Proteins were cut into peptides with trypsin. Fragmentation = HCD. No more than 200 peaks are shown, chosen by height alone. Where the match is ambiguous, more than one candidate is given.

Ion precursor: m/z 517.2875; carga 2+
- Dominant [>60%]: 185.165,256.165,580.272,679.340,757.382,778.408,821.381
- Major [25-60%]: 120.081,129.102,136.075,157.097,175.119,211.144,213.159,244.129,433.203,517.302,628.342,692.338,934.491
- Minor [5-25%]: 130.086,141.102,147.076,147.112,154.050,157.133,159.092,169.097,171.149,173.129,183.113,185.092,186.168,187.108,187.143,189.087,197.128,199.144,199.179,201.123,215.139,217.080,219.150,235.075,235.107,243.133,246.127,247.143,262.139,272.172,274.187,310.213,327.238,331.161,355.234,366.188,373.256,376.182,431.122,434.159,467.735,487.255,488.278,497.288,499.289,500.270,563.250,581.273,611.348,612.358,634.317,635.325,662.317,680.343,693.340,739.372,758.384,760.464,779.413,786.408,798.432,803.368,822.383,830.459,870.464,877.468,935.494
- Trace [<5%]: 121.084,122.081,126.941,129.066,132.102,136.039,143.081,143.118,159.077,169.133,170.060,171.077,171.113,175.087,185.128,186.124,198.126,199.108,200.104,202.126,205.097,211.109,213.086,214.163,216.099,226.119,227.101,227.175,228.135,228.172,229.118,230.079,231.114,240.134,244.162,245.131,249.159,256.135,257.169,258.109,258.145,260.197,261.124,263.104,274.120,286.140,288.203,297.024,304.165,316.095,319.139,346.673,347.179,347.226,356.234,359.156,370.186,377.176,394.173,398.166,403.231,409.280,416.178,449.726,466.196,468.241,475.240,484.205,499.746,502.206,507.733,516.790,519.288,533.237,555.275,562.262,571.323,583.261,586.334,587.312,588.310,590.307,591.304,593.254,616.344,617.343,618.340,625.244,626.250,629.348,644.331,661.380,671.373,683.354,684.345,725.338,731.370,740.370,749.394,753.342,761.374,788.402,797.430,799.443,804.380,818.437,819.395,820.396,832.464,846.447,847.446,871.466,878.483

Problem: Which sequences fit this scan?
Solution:
1) VGVVVFGNDK [99%]

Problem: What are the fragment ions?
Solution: [(120.081, "imm. F"), (121.084, "imm. F isotope"), (129.102, "a2"), (130.086, "y1-NH3"), (147.112, "y1"), (157.097, "b2"), (228.172, "a3"), (244.129, "y2-H2O"), (245.131, "y2-H2O isotope"), (256.165, "b3"), (257.169, "b3 isotope"), (262.139, "y2"), (304.165, "int(VFG)"), (319.139, "int(FGN)"), (327.238, "a4"), (355.234, "b4"), (356.234, "b4 isotope"), (359.156, "y3-NH3"), (376.182, "y3"), (403.231, "int(VVFG)"), (416.178, "y4-NH3"), (433.203, "y4"), (562.262, "y5-H2O"), (563.250, "y5-NH3"), (580.272, "y5"), (581.273, "y5 isotope"), (662.317, "y6-NH3"), (679.340, "y6"), (680.343, "y6 isotope"), (778.408, "y7"), (779.413, "y7 isotope"), (877.468, "y8"), (934.491, "y9"), (935.494, "y9 isotope")]

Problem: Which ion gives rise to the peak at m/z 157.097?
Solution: At m/z 157.097: b2, corresponding to the first 2 residues (VG), charge 1+.

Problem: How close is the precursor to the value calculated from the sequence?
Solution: Calculation gives m/z 517.2875, hence an error of +0.1 ppm.

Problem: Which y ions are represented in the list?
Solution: y1, y2, y3, y4, y5, y6, y7, y8 and y9.

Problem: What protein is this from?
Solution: ATP synthase subunit alpha (ATP5A1, A0A2B4T1C4), residues 114 to 123.